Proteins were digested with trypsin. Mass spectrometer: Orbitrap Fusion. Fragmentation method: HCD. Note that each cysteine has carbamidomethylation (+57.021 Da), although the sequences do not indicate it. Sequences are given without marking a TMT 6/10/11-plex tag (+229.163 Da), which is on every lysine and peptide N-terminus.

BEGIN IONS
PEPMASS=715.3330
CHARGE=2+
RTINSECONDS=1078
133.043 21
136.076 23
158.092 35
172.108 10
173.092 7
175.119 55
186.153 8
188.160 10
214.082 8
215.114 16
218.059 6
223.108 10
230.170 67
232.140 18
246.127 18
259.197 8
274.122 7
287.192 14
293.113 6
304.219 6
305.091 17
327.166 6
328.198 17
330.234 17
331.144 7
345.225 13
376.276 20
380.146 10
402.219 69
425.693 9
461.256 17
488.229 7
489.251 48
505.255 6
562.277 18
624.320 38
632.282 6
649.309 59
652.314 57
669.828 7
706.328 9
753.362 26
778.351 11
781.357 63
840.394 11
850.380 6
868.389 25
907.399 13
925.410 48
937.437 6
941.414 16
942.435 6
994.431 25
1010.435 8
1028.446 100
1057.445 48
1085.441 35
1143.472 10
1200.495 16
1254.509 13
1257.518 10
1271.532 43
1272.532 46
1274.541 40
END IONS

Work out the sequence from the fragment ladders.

The precursor, m/z 715.3330 with charge state 2+, has neutral mass 1428.651 Da.

From a start of water plus a proton (19.018), the y ions read from the C-terminal end:
y1 175.119: +156.101 = R
y2 232.140: +57.021 = G
y3 345.225: +113.085 = L/I
y4 505.255: +160.030 = C(+57.02)
y5 562.277: +57.022 = G
y6 649.309: +87.032 = S
y7 778.351: +129.042 = E
y8 941.414: +163.063 = Y
y9 1028.446: +87.032 = S
y10 1143.472: +115.026 = D
Last y ion to MH+: 286.19 = G with the terminal +229.16

The b series is read from the N-terminus and starts from a proton (1.007):
b1 287.192: +286.185 = G with the terminal +229.16
b2 402.219: +115.027 = D
b3 489.251: +87.032 = S
b4 652.314: +163.063 = Y
b5 781.357: +129.043 = E
b6 868.389: +87.032 = S
b7 925.410: +57.021 = G
b8 1085.441: +160.031 = C(+57.02)
From the final b ion to the full peptide (MH+, water subtracted): 326.21 = an unassigned stretch

For the matched peptide, GDSYESGCLGR, the calculated mass is 1428.651 Da. Note that the steps do not separate L from I.

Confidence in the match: 0.99
Explained peaks:
175.119  y1+ +R
232.140  y2+ +G
345.225  y3+ +L
505.255  y4+ +C
562.277  y5+ +G
649.309  y6+ +S
778.351  y7+ +E
941.414  y8+ +Y
1028.446  y9+ +S
1143.472  y10+ +D
287.192  b1+ +G
402.219  b2+ +D
489.251  b3+ +S
652.314  b4+ +Y
781.357  b5+ +E
868.389  b6+ +S
925.410  b7+ +G
1085.441  b8+ +C
158.092  y1-NH3+
215.114  y2-NH3+
328.198  y3-NH3+
488.229  y4-NH3+
632.282  y6-NH3+
1010.435  y9-H2O+
850.380  b6-H2O+
907.399  b7-H2O+
259.197  a1+
461.256  a3+
624.320  a4+
753.362  a5+
840.394  a6+
1057.445  a8+
706.328  precursor-H2O++
218.059  int. GC
246.127  int. CL-CO
274.122  int. CL
293.113  int. YE
305.091  int. SGC
331.144  int. GCL
380.146  int. SYE
133.043  imm. C(cam)
136.076  imm. Y
230.170  whole tag